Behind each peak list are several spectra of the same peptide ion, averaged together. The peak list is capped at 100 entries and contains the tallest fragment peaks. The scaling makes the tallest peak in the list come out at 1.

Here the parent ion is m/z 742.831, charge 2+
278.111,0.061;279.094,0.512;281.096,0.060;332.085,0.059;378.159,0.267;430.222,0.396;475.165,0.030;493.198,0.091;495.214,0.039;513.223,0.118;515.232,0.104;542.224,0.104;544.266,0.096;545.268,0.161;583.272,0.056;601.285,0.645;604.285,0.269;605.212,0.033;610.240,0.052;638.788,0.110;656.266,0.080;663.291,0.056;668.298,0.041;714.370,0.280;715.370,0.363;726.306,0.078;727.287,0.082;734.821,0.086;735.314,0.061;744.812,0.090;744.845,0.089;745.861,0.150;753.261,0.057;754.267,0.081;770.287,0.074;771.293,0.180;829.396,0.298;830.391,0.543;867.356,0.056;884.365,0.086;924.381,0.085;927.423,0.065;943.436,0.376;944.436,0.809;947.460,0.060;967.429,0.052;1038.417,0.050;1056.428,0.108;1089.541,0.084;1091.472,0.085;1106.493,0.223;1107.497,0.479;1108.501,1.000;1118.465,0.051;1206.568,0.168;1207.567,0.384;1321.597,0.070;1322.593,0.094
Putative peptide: YDVYN(+0.98)DLGNPDAK
ID confidence: confident, 99%
Other contenders: none in contention
Molecular formula: C65H93N15O25 | Explained intensity: 49% | Cleavages seen: 9 of 12
Annotation: b2 (279.094), b3 (378.159), y4 (430.222), y5 (544.266), y10-H2O++ (545.268), y6-H2O (583.272), y6 (601.285), b5 (656.266), y7 (714.370), b6-H2O (753.261), b6-NH3 (754.267), b6 (771.293), y8 (829.396), b7-NH3 (867.356), b7 (884.365), b8-NH3 (924.381), y9-NH3 (927.423), y9 (944.436), b9-NH3 (1038.417), y10 (1107.497), y11 (1206.568), y12 (1321.597), y12 isotope (1322.593)

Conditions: The material is from Zea mays. Fragmentation was done with CID.